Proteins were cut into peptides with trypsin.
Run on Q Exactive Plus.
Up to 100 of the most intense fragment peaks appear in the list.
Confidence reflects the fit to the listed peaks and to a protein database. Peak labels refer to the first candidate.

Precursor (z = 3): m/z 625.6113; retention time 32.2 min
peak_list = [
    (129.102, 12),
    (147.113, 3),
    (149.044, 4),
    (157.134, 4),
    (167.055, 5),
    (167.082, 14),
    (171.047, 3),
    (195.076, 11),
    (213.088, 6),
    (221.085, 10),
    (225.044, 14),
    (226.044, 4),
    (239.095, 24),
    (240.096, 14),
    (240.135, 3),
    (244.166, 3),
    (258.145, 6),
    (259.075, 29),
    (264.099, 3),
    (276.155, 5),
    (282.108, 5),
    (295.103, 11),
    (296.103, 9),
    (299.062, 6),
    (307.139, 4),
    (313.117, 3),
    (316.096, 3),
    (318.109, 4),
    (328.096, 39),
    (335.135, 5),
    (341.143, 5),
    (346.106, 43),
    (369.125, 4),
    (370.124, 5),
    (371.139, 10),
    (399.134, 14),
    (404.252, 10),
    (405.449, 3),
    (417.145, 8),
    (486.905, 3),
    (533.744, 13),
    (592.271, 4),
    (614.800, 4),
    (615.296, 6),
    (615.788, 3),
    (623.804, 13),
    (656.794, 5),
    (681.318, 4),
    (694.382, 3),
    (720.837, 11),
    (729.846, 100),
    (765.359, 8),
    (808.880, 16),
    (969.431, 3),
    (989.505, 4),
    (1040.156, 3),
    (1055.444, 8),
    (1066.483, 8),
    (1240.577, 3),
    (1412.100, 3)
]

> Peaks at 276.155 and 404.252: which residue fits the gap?
Observed difference: 128.097. Matching residue: lysine (K). Residue mass: 128.095.

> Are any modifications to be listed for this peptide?
Yes. Modification list: cyclisation to pyroglutamate on the N-terminus and oxidation on M2.

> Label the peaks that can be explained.
y1-H2O+ (129.102); y1+ (147.113); b2-CH4SO+ (195.076); int PD (213.088); y2-H2O+ (258.145); b2+ (259.075); y2+ (276.155); b3-CH4SO+ (282.108); a3+ (318.109); b3-H2O+ (328.096); int PDQ (341.143); b3+ (346.106); b4-H2O+ (399.134); y3+ (404.252); b4+ (417.145); y10-H2O++ (614.800); y10-NH3++ (615.296); y10++ (623.804); y11++ (681.318); y12-H2O++ (720.837); y12++ (729.846); y13++ (765.359); y14++ (808.880); y8+ (989.505)

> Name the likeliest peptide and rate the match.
{"(pyro)-QM(ox)SAPDQEAERNDKEK": "high, 99%"}

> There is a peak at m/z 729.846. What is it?
Assignment for m/z 729.846: y12++, i.e. the last 12 residues (PDQEAERNDKEK), charge 2+.

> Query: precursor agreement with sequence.
Calculated m/z 625.6110 implies an error of +0.5 ppm.

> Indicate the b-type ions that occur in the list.
b2, b3 and b4.

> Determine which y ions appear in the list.
y1, y2, y3, y8, y10, y11, y12, y13 and y14.